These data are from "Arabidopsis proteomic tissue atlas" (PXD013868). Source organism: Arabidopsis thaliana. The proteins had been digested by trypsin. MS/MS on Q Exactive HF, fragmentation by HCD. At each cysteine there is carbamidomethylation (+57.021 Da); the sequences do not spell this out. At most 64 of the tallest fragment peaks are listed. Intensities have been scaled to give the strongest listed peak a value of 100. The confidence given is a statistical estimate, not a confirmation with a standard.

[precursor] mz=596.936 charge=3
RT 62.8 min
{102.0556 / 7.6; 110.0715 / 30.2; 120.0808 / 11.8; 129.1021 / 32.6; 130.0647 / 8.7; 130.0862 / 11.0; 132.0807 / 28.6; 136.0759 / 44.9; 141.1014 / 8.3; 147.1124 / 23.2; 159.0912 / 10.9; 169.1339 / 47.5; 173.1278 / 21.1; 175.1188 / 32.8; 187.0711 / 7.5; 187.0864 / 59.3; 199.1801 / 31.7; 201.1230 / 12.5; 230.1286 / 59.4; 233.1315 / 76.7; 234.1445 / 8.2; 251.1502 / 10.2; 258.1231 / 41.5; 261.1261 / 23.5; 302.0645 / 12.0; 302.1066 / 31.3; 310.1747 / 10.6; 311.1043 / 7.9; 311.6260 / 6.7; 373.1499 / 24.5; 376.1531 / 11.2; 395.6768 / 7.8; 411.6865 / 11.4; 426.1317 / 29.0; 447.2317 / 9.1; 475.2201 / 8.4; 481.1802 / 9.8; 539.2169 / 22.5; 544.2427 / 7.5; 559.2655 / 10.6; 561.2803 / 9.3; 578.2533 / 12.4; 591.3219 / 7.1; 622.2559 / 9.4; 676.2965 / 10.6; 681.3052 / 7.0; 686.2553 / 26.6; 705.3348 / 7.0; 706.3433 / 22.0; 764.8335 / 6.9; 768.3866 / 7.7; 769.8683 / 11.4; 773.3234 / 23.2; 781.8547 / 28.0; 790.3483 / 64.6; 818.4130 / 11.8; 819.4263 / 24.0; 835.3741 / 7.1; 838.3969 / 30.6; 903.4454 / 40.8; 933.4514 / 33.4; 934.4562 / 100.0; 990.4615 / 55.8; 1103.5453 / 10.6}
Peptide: M(+15.99)IDYM(+15.99)ISINDNHYK (99%)
Elemental formula: C77H117N19O26S2 | Cleavages seen: 11 of 13 | Observed mass: 1787.786 Da
Explained peaks: 147.1124 y1, 310.1747 y2, 447.2317 y3, 561.2803 y4, 676.2965 y5, 790.3483 y6, 395.6768 y6^2+, 990.4615 y8, 1103.5453 y9, 764.8335 y12^2+, 261.1261 b2, 376.1531 b3, 539.2169 b4, 686.2553 b5, 129.1021 y1-H2O, 130.0862 y1-NH3, 544.2427 y4-NH3, 773.3234 y6-NH3, 475.2201 b4-CH4SO, 622.2559 b5-CH4SO, 233.1315 a2, 426.1317 internal DYM(+15.99), 481.1802 internal NDNH, 110.0715 immonium H, 136.0759 immonium Y